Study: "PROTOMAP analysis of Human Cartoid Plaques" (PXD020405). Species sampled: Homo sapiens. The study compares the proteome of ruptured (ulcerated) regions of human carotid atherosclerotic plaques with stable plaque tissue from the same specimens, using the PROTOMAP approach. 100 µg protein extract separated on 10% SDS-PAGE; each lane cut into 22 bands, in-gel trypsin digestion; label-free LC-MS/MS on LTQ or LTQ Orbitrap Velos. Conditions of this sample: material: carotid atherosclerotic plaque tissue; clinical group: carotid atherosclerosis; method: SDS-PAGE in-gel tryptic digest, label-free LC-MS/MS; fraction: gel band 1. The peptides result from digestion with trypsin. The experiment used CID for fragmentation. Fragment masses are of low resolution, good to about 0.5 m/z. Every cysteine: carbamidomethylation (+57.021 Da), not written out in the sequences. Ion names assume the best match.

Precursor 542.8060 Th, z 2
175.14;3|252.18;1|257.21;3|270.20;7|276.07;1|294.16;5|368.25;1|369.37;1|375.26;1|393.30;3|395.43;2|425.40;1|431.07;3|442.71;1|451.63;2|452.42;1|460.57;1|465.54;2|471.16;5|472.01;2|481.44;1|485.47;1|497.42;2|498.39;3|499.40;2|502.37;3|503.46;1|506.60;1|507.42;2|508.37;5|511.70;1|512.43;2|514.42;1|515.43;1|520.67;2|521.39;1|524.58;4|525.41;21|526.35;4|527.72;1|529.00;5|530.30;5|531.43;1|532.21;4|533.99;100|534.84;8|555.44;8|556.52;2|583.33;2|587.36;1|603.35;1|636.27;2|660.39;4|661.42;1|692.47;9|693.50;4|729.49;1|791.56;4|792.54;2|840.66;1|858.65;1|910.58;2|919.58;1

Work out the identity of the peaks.
175.14 y(1) +R, 498.39 y(4) +PLL, 555.44 y(5) +G, 692.47 y(6) +H, 791.56 y(7) +V, 294.16 b(2) +[+27.9949]-HQ, 393.30 b(3) +V, 530.30 b(4) +H, 270.20 y(2)-H2O, 502.37 a(4), 533.99 precursor-H2O^2, 531.43 b(4) iso1, 556.52 y(5) iso1, 693.50 y(6) iso1, 792.54 y(7) iso1

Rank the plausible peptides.
[+27.9949]-HQVHGPLLR
P(correct): 85%

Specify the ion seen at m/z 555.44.
The signal at m/z 555.44 corresponds to y(5), namely the last 5 residues (GPLLR), charge 1+.

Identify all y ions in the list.
y1, y4, y5, y6 and y7.

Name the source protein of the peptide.
Basement membrane-specific heparan sulfate proteoglycan core protein (HSPG2, P98160), residues 2871 to 2879.

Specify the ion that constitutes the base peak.
The signal at m/z 533.99 is annotated precursor-H2O^2: the whole peptide after loss of water.